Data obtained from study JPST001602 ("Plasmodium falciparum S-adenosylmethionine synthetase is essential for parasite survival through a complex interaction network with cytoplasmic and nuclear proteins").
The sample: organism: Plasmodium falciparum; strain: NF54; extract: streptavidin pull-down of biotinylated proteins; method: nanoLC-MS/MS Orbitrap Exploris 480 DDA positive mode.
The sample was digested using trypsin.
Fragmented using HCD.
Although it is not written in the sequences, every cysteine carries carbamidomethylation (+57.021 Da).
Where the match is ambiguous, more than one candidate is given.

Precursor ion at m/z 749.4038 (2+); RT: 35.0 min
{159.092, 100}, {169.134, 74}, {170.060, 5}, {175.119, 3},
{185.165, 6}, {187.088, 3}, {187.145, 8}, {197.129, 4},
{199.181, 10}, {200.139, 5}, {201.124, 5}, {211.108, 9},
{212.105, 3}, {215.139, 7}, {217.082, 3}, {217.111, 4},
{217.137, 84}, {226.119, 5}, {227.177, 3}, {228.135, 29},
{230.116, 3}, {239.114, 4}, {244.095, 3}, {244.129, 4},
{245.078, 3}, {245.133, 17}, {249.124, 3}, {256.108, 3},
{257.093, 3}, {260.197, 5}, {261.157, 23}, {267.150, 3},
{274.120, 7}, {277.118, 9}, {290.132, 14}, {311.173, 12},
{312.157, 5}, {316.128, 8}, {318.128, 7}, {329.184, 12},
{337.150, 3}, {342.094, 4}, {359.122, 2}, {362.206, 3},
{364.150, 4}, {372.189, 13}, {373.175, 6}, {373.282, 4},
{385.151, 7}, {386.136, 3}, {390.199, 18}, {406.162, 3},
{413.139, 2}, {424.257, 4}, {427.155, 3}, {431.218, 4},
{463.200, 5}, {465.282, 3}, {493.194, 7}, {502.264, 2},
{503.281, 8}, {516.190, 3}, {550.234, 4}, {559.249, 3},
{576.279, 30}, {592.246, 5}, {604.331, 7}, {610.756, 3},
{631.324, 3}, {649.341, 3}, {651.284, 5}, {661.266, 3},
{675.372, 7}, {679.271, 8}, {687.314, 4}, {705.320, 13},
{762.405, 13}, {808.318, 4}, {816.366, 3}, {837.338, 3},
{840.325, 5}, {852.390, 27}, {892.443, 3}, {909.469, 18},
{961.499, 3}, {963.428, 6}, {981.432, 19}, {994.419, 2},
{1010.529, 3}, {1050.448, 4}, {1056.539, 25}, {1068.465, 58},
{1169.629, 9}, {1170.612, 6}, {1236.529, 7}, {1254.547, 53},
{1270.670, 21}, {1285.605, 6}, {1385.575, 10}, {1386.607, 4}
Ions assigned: a2 = 200.139, b2-NH3 = 211.108, b2 = 228.135, y2-H2O = 244.129, b3-H2O = 311.173, b3-NH3 = 312.157, b3 = 329.184, internal TLF = 362.206, y3-H2O = 372.189, y3-NH3 = 373.175, y3 = 390.199, b4-H2O = 424.257, y4 = 503.281, y5 = 604.331, y6 = 675.372, y7 = 762.405, y8-NH3 = 892.443, y8 = 909.469, y9 = 1056.539, y10 = 1169.629, y11 = 1270.670
First choice: VQTLFFSATLQDK, 99%
Modifications: none | Monoisotopic mass: 1496.7875 Da | Matched intensity: 22% | Bonds covered: 9 of 12 | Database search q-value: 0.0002 | Measured neutral mass: 1496.793 Da | Order not fixed by the main ion series: V1-Q2, Q11-K13
Probable co-eluting peptide: IMWSEFEWENK [z=2] - b2 = 245.133, y2 = 261.157, y4 = 576.279, y5 = 705.320, y6 = 852.390, y7 = 981.432, y8 = 1068.465, y9 = 1254.547